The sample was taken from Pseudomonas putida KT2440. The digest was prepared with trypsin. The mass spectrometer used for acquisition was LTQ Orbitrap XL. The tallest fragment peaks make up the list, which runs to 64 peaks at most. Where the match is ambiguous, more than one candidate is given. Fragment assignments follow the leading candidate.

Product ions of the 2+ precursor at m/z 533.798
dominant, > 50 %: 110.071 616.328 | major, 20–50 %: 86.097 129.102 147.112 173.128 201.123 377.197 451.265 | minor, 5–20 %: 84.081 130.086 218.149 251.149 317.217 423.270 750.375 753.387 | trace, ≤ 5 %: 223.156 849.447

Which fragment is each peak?
147.112 y1, 218.149 y2, 317.217 y3, 616.328 y6, 753.387 y7, 377.197 y7^2, 201.123 b2, 451.265 b4, 750.375 b7, 849.447 b8, 129.102 y1-18, 130.086 y1-17, 173.128 a2, 423.270 a4, 223.156 internal-LH-28, 251.149 internal-LH, 84.081 immonium K-17, 86.097 immonium L/I, 110.071 immonium H

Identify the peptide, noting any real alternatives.
SLLHPSDVAK (0.99)

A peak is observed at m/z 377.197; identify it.
The signal at m/z 377.197 corresponds to y7^2, namely the last 7 residues (HPSDVAK), charge 2+.

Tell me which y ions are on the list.
y1, y2, y3, y6 and y7.